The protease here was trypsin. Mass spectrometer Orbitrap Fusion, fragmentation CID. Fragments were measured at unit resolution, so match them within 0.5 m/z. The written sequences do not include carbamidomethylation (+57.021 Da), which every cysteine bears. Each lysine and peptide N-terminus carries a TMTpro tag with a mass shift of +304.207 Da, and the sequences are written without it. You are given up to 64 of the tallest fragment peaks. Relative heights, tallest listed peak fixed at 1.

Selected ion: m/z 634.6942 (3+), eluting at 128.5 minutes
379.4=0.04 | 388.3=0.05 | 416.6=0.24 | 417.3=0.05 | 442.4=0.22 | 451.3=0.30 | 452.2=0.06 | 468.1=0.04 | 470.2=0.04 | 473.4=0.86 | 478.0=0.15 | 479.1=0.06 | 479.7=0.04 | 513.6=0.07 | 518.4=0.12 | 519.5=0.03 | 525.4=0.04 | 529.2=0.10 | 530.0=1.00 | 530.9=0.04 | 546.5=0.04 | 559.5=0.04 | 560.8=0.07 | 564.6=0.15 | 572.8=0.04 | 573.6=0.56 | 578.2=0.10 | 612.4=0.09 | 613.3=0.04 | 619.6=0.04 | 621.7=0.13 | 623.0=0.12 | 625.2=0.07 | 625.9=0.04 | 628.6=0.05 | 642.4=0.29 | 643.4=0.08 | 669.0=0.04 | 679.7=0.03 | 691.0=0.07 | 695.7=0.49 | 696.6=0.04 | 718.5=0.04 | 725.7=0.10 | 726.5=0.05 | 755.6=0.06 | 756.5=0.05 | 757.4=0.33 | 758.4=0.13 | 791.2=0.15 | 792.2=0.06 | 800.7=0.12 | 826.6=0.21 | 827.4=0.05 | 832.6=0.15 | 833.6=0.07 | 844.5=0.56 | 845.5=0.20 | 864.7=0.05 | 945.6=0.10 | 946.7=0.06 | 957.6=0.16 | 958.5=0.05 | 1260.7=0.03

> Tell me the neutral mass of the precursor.
1901.061 Da, where the mass equals 3 times (m/z − 1.00728).

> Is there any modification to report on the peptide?
No modifications to list.

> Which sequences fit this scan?
AAALSGGLLSDPELQR (0.99)

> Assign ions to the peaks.
473.4 b8++ | 518.4 b3+ | 519.5 b3+ iso1 | 530.0 b9++ | 564.6 y10++ or b10-H2O++ | 573.6 b10++ | 642.4 y5+ | 643.4 y5+ iso1 | 718.5 b5+ | 757.4 y6+ | 758.4 y6+ iso1 | 800.7 b14++ | 832.6 b7+ | 833.6 b7+ iso1 | 844.5 y7+ | 845.5 y7+ iso1 | 864.7 b15++ | 945.6 b8+ | 946.7 b8+ iso1 | 957.6 y8+ | 958.5 y8+ iso1 | 1260.7 b11+

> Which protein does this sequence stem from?
Non-receptor tyrosine-protein kinase TNK1 (TNK1, Q13470), residues 578 to 593.